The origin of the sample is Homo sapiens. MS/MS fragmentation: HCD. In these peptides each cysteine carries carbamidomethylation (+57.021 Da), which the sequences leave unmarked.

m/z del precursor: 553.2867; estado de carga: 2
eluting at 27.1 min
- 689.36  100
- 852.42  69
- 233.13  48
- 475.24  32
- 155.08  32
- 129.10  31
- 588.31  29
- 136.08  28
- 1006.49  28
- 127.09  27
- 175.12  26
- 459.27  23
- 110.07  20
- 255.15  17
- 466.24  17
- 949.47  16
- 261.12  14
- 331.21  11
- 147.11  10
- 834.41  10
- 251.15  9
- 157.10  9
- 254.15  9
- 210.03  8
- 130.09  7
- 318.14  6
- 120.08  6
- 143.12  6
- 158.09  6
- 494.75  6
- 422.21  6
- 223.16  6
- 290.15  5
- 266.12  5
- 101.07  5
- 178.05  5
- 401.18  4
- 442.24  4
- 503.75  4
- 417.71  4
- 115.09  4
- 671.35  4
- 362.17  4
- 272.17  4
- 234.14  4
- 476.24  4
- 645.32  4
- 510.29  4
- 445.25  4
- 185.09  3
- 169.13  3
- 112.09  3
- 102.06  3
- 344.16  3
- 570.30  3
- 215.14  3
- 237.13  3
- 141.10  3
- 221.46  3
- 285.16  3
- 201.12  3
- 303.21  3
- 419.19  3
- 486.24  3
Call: VGPYTEQGVR - almost certain
Modifications: none; Formula: C48H76N14O16; Calculated monoisotopic mass: 1104.5564 Da; Mass error: +2.2 ppm; Matched intensity: 79%; From protein: Glycogen [starch] synthase, muscle (GYS1, P13807); Organism: Homo sapiens; Residues the ladder does not order: G8-V9
Peak assignments:
| m/z | ion |
|---|---|
| 175.12 | y1 |
| 331.21 | y3 |
| 459.27 | y4 |
| 588.31 | y5 |
| 689.36 | y6 |
| 852.42 | y7 |
| 949.47 | y8 |
| 475.24 | y8++ |
| 1006.49 | y9 |
| 503.75 | y9++ |
| 157.10 | b2 |
| 254.15 | b3 |
| 158.09 | y1-NH3 |
| 442.24 | y4-NH3 |
| 570.30 | y5-H2O |
| 671.35 | y6-H2O |
| 834.41 | y7-H2O |
| 417.71 | y7-H2O++ |
| 466.24 | y8-H2O++ |
| 494.75 | y9-H2O++ |
| 129.10 | a2 |
| 127.09 | internal GP-CO |
| 155.08 | internal GP |
| 233.13 | internal PY-CO |
| 261.12 | internal PY |
| 285.16 | internal QGV |
| 318.14 | internal GPY |
| 344.16 | internal PYT-H2O |
| 362.17 | internal PYT |
| 419.19 | internal GPYT |
| 101.07 | imm. Q |
| 102.06 | imm. E |
| 112.09 | imm. R-NH3 |
| 136.08 | imm. Y |